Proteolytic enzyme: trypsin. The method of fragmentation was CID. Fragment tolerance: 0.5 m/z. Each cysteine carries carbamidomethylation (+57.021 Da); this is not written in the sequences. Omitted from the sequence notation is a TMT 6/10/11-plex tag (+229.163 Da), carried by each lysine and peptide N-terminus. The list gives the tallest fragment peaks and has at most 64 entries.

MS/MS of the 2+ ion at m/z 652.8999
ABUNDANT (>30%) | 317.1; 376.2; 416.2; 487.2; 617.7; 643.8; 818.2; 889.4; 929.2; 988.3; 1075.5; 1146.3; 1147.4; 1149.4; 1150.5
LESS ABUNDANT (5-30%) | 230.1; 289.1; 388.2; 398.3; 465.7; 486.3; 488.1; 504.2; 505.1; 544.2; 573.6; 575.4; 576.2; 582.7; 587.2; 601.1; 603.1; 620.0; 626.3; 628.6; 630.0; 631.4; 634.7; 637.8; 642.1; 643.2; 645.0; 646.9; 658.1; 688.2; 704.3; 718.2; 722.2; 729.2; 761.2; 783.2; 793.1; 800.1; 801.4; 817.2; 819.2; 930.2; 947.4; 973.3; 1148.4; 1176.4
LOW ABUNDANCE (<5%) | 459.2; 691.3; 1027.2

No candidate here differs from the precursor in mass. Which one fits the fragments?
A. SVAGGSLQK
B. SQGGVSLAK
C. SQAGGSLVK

Answer: A

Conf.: near certain
Interpreted peaks: 289.1 = a1; 317.1 = b1; 376.2 = y1; 388.2 = a2; 398.3 = b2-H2O; 416.2 = b2; 459.2 = a3; 487.2 = b3; 488.1 = b3 isotope; 504.2 = y2; 505.1 = y2 isotope; 544.2 = b4; 601.1 = b5; 643.8 = prec-H2O++; 688.2 = b6; 704.3 = y4; 761.2 = y5; 783.2 = b7-H2O; 801.4 = b7; 818.2 = y6; 819.2 = y6 isotope; 889.4 = y7; 929.2 = b8; 930.2 = b8 isotope; 988.3 = y8